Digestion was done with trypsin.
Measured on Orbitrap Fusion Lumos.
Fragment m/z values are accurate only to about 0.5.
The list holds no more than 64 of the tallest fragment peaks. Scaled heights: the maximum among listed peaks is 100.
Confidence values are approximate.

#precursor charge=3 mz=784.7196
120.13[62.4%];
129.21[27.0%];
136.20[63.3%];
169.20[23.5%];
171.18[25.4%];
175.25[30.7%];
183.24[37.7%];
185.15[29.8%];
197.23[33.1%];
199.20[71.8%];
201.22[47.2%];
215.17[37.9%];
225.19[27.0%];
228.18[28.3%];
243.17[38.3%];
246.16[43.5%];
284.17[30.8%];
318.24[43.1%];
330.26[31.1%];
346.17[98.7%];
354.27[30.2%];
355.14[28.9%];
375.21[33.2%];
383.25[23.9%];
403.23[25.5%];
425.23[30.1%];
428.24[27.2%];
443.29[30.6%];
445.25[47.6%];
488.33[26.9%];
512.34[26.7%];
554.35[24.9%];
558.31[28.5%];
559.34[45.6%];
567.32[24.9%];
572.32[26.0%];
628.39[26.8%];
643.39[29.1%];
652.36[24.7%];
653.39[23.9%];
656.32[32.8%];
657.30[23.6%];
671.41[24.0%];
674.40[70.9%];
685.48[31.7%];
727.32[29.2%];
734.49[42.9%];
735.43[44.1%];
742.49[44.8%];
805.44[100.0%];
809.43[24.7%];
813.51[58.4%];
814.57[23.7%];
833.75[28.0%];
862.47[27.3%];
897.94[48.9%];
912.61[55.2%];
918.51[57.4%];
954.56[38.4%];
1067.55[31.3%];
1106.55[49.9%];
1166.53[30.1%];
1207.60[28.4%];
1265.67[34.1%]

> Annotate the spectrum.
175.25 (y1), 246.16 (y2), 375.21 (y3), 488.33 (y4), 559.34 (y5), 674.40 (y6), 805.44 (y7), 403.23 (y7++), 918.51 (y8), 1106.55 (y10), 1207.60 (y11), 809.43 (y15++), 243.17 (b2), 443.29 (b4), 572.32 (b5), 735.43 (b6), 228.18 (y2-H2O), 225.19 (b2-H2O), 425.23 (b4-H2O), 643.39 (b12-H2O++), 215.17 (a2), 136.20 (imm(Y))

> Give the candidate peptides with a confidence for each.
{"EIEAEYPISITGMLMDAIEAR": "99%"}